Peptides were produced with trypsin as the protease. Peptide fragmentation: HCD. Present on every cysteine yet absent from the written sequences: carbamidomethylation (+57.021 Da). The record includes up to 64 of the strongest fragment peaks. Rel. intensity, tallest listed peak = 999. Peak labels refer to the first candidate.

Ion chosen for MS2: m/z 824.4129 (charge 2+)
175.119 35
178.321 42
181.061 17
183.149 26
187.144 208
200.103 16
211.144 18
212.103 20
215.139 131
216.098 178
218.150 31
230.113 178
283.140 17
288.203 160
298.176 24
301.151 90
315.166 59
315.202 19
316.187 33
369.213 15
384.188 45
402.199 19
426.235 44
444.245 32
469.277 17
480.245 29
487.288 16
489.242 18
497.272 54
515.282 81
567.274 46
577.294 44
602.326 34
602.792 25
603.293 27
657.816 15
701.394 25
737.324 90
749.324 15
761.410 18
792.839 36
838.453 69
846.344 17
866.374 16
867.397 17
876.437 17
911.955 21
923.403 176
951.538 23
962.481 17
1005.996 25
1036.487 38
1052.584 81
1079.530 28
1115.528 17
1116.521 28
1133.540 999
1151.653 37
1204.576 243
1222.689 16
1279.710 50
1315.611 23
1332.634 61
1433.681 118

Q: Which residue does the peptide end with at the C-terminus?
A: Arginine, i.e. R.

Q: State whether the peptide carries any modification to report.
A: The answer is no.

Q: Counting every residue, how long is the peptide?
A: Residue count: 14.

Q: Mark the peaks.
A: y1 +R (175.119), y2 +L (288.203), y5 +SSD (577.294), y6 +C (737.324), y7 +W (923.403), y8 +I (1036.487), y9 +P (1133.540), y9^2 (567.274), y10 +A (1204.576), y10^2 (602.792), y11 +Q (1332.634), y12 +T (1433.681), b2 +TI (215.139), b3 +T (316.187), b4 +Q (444.245), b5 +A (515.282), y9-18 (1115.528), y9-17 (1116.521), y11-17 (1315.611), y11-18^2 (657.816), b3-18 (298.176), b4-18 (426.235), b5-18 (497.272), a2 (187.144), a5 (487.288), internal PI-28 (183.149), internal QA (200.103), internal PI (211.144), internal TQ-18 (212.103), internal TQ (230.113), internal TQA-18 (283.140), internal TQA (301.151), y10^2+i (603.293)

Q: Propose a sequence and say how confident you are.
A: TITQAPIWCSSDLR
Assignment confidence: confident
Probable second peptide in the scan: SQVFSTADDNQGAVTIHVLQGER (3+), giving b2 (216.098), b3 (315.166), y4 (489.242), y5 (602.326), y6 (701.394), y7 (838.453), y8 (951.538), y9 (1052.584), y10 (1151.653), y11 (1222.689), y12 (1279.710)